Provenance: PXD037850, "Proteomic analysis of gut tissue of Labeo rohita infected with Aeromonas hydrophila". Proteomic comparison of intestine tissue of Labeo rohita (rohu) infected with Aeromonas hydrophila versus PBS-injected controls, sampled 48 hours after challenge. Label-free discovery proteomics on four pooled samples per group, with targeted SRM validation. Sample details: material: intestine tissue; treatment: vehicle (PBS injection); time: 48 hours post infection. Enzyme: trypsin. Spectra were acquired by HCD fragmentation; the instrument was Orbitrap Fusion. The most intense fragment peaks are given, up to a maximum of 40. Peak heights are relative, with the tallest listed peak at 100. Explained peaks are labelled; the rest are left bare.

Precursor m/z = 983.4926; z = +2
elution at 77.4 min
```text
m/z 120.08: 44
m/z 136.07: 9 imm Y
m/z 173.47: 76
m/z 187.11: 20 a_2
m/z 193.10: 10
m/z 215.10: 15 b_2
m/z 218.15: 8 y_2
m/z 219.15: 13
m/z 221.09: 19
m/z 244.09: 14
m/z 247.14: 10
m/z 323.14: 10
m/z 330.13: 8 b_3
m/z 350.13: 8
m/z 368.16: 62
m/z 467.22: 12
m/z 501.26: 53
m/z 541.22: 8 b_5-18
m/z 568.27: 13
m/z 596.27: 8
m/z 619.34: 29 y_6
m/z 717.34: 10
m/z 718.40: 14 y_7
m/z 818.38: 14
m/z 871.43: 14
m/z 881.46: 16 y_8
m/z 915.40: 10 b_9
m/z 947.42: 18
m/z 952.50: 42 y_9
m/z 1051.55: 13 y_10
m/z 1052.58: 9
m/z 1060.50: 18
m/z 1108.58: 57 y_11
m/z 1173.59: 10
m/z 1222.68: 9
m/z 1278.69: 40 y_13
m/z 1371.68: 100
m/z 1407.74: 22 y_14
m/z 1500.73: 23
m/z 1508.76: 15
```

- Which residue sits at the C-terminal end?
  K (lysine).

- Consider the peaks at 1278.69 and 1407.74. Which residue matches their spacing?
  Measured gap 129.05 versus residue mass 129.04: a match to glutamate (E).

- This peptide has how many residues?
  The peptide is 19 residues long.

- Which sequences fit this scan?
  1. DVDQTEGLGVAYVSNSIAK (firm, 99%)